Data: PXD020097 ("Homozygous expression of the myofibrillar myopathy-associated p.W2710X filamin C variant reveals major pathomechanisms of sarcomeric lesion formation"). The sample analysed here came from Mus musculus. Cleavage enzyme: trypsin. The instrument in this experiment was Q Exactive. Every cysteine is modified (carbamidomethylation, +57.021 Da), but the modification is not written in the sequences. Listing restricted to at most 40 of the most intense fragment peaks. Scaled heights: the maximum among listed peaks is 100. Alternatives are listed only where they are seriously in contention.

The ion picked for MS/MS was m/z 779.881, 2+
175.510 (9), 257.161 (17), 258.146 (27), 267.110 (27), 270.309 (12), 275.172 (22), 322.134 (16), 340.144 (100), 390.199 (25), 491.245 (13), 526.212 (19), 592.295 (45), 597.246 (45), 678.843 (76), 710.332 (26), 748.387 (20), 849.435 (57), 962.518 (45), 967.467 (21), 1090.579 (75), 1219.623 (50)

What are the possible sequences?
MAHEGALTGVTTDQK, probability 0.99

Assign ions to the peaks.
  257.161 y2-H2O
  258.146 y2-NH3
  267.110 int(HE)
  275.172 y2
  322.134 b3-H2O
  340.144 b3
  390.199 y3
  491.245 y4
  526.212 b5
  592.295 y5
  597.246 b6
  678.843 y13^2+
  710.332 b7
  748.387 y7
  849.435 y8
  962.518 y9
  967.467 b10
  1090.579 y11
  1219.623 y12

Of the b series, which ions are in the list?
b3, b5, b6, b7 and b10.

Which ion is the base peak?
The ion b3 accounts for m/z 340.144: the first 3 residues (MAH), charge 1+.

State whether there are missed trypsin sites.
It has none.

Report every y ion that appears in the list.
y2, y3, y4, y5, y7, y8, y9, y11, y12 and y13.